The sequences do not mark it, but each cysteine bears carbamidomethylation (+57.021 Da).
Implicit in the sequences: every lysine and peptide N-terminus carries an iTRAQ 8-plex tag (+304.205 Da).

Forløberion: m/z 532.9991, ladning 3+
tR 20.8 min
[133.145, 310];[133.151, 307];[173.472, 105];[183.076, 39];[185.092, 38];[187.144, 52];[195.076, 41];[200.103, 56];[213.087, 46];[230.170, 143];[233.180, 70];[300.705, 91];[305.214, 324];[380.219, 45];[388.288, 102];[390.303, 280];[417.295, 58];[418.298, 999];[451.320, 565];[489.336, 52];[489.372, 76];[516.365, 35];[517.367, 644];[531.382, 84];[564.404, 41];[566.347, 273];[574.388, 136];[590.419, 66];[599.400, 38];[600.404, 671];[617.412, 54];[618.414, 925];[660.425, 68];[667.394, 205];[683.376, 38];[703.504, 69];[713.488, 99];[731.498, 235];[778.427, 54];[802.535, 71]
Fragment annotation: b1 418.298 | b3 618.414 | b3-H2O 600.404 | b2 517.367 | y1 451.320 | tag ion 305.214 | a1 390.303 | y2 566.347 | b4 731.498 | y3 667.394 | b4-H2O 713.488 | a2 489.372 | b5 802.535 | a4 703.504 | a3 590.419 | int(AQ) 200.103 | y4-NH3 778.427
Peptide call: LVTLAQTDK
Confidence in the match: very high
Mods: only the fixed ones | Precursor mass error: +2.9 ppm | Explained intensity: 74% | Bond coverage: 8 of 8

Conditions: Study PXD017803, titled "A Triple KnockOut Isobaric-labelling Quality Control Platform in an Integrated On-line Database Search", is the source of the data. The sample was taken from Saccharomyces cerevisiae. Yeast digests labelled with TMTpro following the SL-TMT protocol; analysed on Orbitrap Fusion/Fusion Lumos by real-time search SPS-MS3 or high-resolution MS2. The proteins had been digested by trypsin. The experiment used HCD for fragmentation.